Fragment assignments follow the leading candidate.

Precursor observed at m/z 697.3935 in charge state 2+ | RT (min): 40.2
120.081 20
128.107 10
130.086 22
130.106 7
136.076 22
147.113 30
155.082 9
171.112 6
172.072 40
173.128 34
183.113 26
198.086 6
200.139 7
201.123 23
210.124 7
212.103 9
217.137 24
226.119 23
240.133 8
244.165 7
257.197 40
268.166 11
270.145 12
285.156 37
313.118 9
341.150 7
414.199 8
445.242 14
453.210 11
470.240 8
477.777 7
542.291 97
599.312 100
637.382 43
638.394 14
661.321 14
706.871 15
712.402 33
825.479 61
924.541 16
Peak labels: 130.086: y1-NH3+; 147.113: y1+; 155.082: GP internal; 171.112: GI internal; 172.072: b2+; 268.166: LGP internal; 285.156: b3+; 445.242: y5+; 453.210: b5-NH3+; 470.240: b5+; 542.291: y6+; 599.312: y7+; 712.402: y8+; 825.479: y9+; 924.541: y10+
Peptide call: NGINAVLLGPPGSGK
P(correct): 0.99
Other possibilities: none found
PTMs: none; Error: -0.0 ppm; Intensity explained: 55%; Bonds covered: 9 of 14; Protein match: Adenylate kinase (551523, A0A7M7RAT2); Protein's organism: Apis mellifera; Measured neutral mass: 1392.772 Da; Stretches of unproven order: N1-G2, N4-A5, P11-G14

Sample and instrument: Sample from Apis mellifera. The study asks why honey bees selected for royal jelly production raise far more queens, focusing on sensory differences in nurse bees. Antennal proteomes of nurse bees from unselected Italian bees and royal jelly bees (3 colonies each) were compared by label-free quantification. The peptides result from digestion with trypsin. The instrument in this experiment was Q Exactive.